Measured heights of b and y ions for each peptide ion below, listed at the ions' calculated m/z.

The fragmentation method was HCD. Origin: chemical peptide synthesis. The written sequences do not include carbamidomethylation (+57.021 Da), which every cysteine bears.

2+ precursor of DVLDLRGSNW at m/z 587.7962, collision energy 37
-----
mz:205.097 int:15.0 = y1
mz:215.103 int:50.0 = b2
mz:319.140 int:4.0 = y2
mz:328.187 int:2.0 = b3
mz:385.214 int:3.0 = b7++
mz:443.214 int:5.0 = b4
mz:530.283 int:2.0 = y9++
mz:619.295 int:15.0 = y5
mz:712.399 int:7.0 = b6
mz:732.379 int:100.0 = y6
mz:847.406 int:89.0 = y7
mz:856.452 int:6.0 = b8
mz:960.490 int:94.0 = y8
mz:970.495 int:19.0 = b9
-----

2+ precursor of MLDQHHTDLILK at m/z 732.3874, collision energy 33
-----
mz:147.113 int:77.0 = y1
mz:245.132 int:23.0 = b2
mz:260.197 int:91.0 = y2
mz:360.159 int:24.0 = b3
mz:373.281 int:12.0 = y3
mz:420.253 int:3.0 = y7++
mz:486.365 int:22.0 = y4
mz:488.217 int:6.0 = b4
mz:488.782 int:14.0 = y8++
mz:489.709 int:100.0 = b8++
mz:546.251 int:85.0 = b9++
mz:552.812 int:3.0 = y9++
mz:601.392 int:5.0 = y5
mz:602.793 int:26.0 = b10++
mz:610.325 int:20.0 = y10++
mz:625.276 int:25.0 = b5
mz:659.335 int:4.0 = b11++
mz:666.867 int:7.0 = y11++
mz:702.440 int:20.0 = y6
mz:762.335 int:18.0 = b6
mz:839.499 int:42.0 = y7
mz:863.383 int:8.0 = b7
mz:976.557 int:19.0 = y8
mz:978.410 int:43.0 = b8
mz:1091.494 int:60.0 = b9
mz:1204.578 int:40.0 = b10
mz:1219.643 int:10.0 = y10
mz:1317.662 int:10.0 = b11
-----

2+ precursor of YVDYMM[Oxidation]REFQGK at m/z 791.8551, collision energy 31
-----
mz:147.113 int:25.9 = y1
mz:204.134 int:100.0 = y2
mz:263.139 int:66.7 = b2
mz:332.193 int:22.2 = y3
mz:378.166 int:92.6 = b3
mz:479.261 int:22.2 = y4
mz:521.744 int:7.4 = y8++
mz:541.229 int:14.8 = b4
mz:603.276 int:74.1 = y9++
mz:608.304 int:11.1 = y5
mz:660.789 int:74.1 = y10++
mz:672.270 int:7.4 = b5
mz:710.323 int:29.6 = y11++
mz:764.405 int:25.9 = y6
mz:911.440 int:29.6 = y7
mz:975.406 int:3.7 = b7
mz:1042.481 int:29.6 = y8
mz:1104.449 int:14.8 = b8
mz:1205.544 int:22.2 = y9
mz:1251.517 int:25.9 = b9
mz:1320.571 int:74.1 = y10
mz:1379.576 int:29.6 = b10
mz:1419.640 int:3.7 = y11
mz:1436.597 int:7.4 = b11
-----

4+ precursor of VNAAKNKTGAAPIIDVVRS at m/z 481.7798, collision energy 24
-----
mz:106.050 int:11.0 = y1
mz:214.119 int:6.0 = b2
mz:230.648 int:2.0 = y4++
mz:262.151 int:2.0 = y2
mz:285.156 int:4.0 = b3
mz:288.161 int:2.0 = y5++
mz:344.703 int:9.0 = y6++
mz:356.193 int:2.0 = b4
mz:361.219 int:21.0 = y3
mz:375.212 int:13.0 = b12+++
mz:449.771 int:1.0 = y8++
mz:460.288 int:18.0 = y4
mz:488.944 int:2.0 = b15+++
mz:513.788 int:31.0 = b11++
mz:562.315 int:11.0 = b12++
mz:575.315 int:100.0 = y5
mz:598.331 int:2.0 = b6
mz:618.857 int:92.0 = b13++
mz:675.399 int:6.0 = b14++
mz:688.399 int:17.0 = y6
mz:732.912 int:12.0 = b15++
-----

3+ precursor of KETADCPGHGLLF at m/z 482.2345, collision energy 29
-----
mz:166.086 int:97.0 = y1
mz:258.145 int:2.0 = b2
mz:279.170 int:9.0 = y2
mz:359.193 int:1.0 = b3
mz:370.708 int:3.0 = y7++
mz:430.230 int:3.0 = b4
mz:498.714 int:10.0 = b9++
mz:527.225 int:67.0 = b10++
mz:545.257 int:12.0 = b5
mz:583.767 int:100.0 = b11++
mz:640.309 int:49.0 = b12++
mz:705.287 int:3.0 = b6
mz:740.409 int:9.0 = y7
mz:859.361 int:1.0 = b8
-----

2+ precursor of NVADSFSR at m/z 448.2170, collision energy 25
-----
mz:175.119 int:1.0 = y1
mz:214.119 int:27.0 = b2
mz:262.151 int:2.0 = y2
mz:285.156 int:4.0 = b3
mz:391.196 int:1.0 = y7++
mz:409.219 int:2.0 = y3
mz:496.251 int:14.0 = y4
mz:611.278 int:20.0 = y5
mz:682.315 int:100.0 = y6
mz:781.384 int:1.0 = y7
-----

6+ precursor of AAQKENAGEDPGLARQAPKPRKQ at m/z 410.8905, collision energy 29
-----
mz:143.081 int:10.0 = b2
mz:147.076 int:6.0 = y1
mz:264.666 int:2.0 = y4++
mz:271.140 int:2.0 = b3
mz:275.171 int:1.0 = y2
mz:321.664 int:1.0 = b6++
mz:377.240 int:4.0 = y6++
mz:385.693 int:2.0 = b8++
mz:393.907 int:6.0 = y10+++
mz:399.235 int:1.0 = b4
mz:431.602 int:12.0 = y11+++
mz:450.609 int:39.0 = y12+++
mz:482.960 int:100.0 = y13+++
mz:521.302 int:8.0 = y14+++
mz:528.325 int:33.0 = y4
mz:564.316 int:2.0 = y15+++
mz:583.324 int:6.0 = y16+++
mz:590.357 int:10.0 = y10++
mz:642.321 int:5.0 = b6
mz:646.899 int:7.0 = y11++
mz:656.420 int:2.0 = y5
mz:675.410 int:24.0 = y12++
mz:713.358 int:2.0 = b7
mz:723.936 int:24.0 = y13++
mz:753.473 int:10.0 = y6
mz:770.379 int:3.0 = b8
mz:781.450 int:3.0 = y14++
mz:824.510 int:2.0 = y7
mz:874.482 int:2.0 = y16++
-----